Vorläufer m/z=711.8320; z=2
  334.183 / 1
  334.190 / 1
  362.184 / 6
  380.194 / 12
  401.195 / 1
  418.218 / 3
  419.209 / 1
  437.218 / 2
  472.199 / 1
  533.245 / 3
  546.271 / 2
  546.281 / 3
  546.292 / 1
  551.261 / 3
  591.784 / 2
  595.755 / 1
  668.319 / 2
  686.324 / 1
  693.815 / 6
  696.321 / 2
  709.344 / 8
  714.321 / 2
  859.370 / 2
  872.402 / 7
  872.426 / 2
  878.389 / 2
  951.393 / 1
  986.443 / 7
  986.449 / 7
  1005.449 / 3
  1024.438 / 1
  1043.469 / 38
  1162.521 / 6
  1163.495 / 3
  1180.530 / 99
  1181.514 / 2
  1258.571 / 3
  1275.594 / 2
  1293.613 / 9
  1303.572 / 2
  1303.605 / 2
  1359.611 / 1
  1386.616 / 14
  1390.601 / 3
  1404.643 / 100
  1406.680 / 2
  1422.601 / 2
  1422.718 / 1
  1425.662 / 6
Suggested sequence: EIHGNYYQWGR [tentative, 50%]; ELHGNYYQWGR [tentative, 50%]
Measured neutral mass: 1421.649 Da
Marked peaks, taking the likeliest candidate:
m/z 362.18: b3-H2O+
m/z 380.19: b3+
m/z 401.20: y3-NH3+
m/z 418.22: y3+
m/z 419.21: b4-H2O+
m/z 437.22: b4+
m/z 533.25: b5-H2O+
m/z 546.28: y4+
m/z 551.26: b5+
m/z 686.32: a6+
m/z 696.32: b6-H2O+
m/z 709.34: y5+
m/z 714.32: b6+
m/z 859.37: b7-H2O+
m/z 872.40: y6+
m/z 986.45: y7+
m/z 1005.45: b8+
m/z 1043.47: y8+
m/z 1163.50: y9-NH3+
m/z 1180.53: y9+
m/z 1293.61: y10+

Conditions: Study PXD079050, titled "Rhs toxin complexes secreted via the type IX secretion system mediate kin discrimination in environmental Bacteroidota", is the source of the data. The sample under study is from Chryseobacterium nematophagum. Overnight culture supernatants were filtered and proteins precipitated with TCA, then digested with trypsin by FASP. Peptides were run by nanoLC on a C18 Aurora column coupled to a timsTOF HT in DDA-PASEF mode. Sample details: material: culture supernatant (secreted proteins); genotype: wild type; time: overnight culture; extract: TCA precipitation. Proteins were cut into peptides with trypsin. Measurements were performed with timsTOF HT as the instrument.